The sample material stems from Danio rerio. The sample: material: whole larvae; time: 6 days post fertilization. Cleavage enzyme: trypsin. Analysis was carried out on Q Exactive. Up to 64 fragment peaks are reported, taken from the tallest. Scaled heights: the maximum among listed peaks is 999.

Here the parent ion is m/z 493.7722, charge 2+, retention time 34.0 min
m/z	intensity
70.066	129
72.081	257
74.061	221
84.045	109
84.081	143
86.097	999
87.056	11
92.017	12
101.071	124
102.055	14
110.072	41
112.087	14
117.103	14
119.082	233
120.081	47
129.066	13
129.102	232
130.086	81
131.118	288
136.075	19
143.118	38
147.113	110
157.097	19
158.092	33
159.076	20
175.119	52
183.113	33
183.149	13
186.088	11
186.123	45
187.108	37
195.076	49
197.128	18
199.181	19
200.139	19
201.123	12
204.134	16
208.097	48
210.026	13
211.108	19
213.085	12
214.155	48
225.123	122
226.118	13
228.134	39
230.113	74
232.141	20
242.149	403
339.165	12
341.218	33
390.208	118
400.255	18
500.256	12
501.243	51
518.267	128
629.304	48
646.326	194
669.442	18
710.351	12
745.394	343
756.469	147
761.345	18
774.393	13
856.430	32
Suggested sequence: LQVQQGTGR
How sure: almost certain
Could also be: none in contention
Modified residues: none
Elemental formula: C40H71N15O14
Error: -0.7 ppm
Explained intensity: 62%
Bonds covered: 6 of 8
From protein: Dihydropyrimidinase-related protein 1 (crmp1, A0A8M2B701)
Interpreted peaks: 72.081 immonium V; 74.061 immonium T; 84.045 immonium Q-NH3; 86.097 immonium L/I; 101.071 immonium Q; 112.087 immonium R-NH3; 158.092 y_1-NH3; 159.076 int GT; 175.119 y_1; 186.088 int QG; 200.139 int QV-CO; 214.155 a_2; 225.123 b_2-NH3; 228.134 int QV; 232.141 y_2; 242.149 b_2; 341.218 b_3; 390.208 y_4; 500.256 y_5-H2O; 501.243 y_5-NH3; 518.267 y_5; 629.304 y_6-NH3; 646.326 y_6; 745.394 y_7; 856.430 y_8-NH3